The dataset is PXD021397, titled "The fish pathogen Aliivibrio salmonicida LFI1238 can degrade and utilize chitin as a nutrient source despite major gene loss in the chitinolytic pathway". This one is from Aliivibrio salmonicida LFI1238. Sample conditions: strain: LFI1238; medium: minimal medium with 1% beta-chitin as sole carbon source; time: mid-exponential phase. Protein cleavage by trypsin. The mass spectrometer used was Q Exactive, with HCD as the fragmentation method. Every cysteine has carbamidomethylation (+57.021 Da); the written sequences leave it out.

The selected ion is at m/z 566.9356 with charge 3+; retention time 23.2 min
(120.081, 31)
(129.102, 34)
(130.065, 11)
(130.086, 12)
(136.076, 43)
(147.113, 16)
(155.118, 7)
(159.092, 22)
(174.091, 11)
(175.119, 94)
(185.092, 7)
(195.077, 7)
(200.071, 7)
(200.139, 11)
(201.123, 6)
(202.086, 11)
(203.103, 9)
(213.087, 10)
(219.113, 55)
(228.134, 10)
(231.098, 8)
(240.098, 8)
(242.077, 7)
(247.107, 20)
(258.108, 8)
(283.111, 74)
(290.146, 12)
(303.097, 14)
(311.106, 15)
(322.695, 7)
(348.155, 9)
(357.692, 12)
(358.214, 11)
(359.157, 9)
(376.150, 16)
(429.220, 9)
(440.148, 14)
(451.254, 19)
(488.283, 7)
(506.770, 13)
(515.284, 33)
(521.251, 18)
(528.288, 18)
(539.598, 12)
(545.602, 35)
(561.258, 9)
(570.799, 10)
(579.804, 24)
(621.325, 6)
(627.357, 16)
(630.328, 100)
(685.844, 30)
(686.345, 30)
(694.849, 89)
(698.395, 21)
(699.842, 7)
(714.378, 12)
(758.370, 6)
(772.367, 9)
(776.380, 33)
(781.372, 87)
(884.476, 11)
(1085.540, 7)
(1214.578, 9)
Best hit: M[+15.9949]YETEQWAVVRDR
Conf.: 99%
Also possible: none in contention
Error: +1.1 ppm; Matched intensity: 66%; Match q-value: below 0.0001; From protein: Exported protein (VSAL_I2192, B6EIK7); Position in protein: 281-293; Measured neutral mass: 1697.785 Da
Annotated peaks: 136.076 is imm. Y, 159.092 is imm. W, 175.119 is y1, 203.103 is ET-CO internal, 213.087 is ET-H2O internal, 231.098 is ET internal, 240.098 is EQ-H2O internal, 247.107 is b2-CH4SO, 258.108 is EQ internal, 283.111 is a2, 290.146 is y2, 311.106 is b2, 322.695 is y5^2, 358.214 is y6^2, 359.157 is TEQ internal, 376.150 is b3-CH4SO, 429.220 is y3-NH3, 440.148 is b3, 451.254 is y7^2, 506.770 is y8-NH3^2, 515.284 is y8^2, 528.288 is y4-NH3, 545.602 is parent-CH4SO^3, 561.258 is parent-NH3^3, 570.799 is y9-H2O^2, 579.804 is y9^2, 621.325 is y10-H2O^2, 627.357 is y5-NH3, 630.328 is y10^2, 685.844 is y11-H2O^2, 686.345 is y11-H2O^2 isotope, 694.849 is y11^2, 698.395 is y6-NH3, 776.380 is y12^2, 884.476 is y7-NH3